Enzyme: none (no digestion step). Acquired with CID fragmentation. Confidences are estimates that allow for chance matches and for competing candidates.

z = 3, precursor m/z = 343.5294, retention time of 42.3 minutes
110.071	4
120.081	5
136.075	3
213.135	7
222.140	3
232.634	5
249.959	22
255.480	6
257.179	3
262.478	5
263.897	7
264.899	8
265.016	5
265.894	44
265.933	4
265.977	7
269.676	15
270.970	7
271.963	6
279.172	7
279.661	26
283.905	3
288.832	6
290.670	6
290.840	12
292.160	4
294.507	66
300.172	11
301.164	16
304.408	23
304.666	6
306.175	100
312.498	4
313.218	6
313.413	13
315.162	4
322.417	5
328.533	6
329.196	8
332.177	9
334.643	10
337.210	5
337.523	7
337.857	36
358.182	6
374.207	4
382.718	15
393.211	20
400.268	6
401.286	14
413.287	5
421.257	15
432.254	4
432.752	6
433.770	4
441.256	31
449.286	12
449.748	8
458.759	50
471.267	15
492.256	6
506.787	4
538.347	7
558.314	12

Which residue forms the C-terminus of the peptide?
Phenylalanine, F.

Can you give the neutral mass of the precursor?
Using (m/z − 1.00728) × 3, the mass is 1027.566 Da.

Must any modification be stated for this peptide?
No.

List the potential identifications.
NRSIHRVF
Confidence in the match: 99%
Runners-up: n/a

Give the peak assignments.
mz,ion
421.257,y3
558.314,y4
279.661,y4^2+
358.182,b3
471.267,b4
304.666,b5^2+
382.718,b6^2+
432.254,b7^2+
374.207,b6-NH3^2+
337.523,parent-H2O^3+
337.857,parent-NH3^3+
110.071,imm. H
120.081,imm. F

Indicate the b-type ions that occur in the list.
b3, b4, b5, b6 and b7.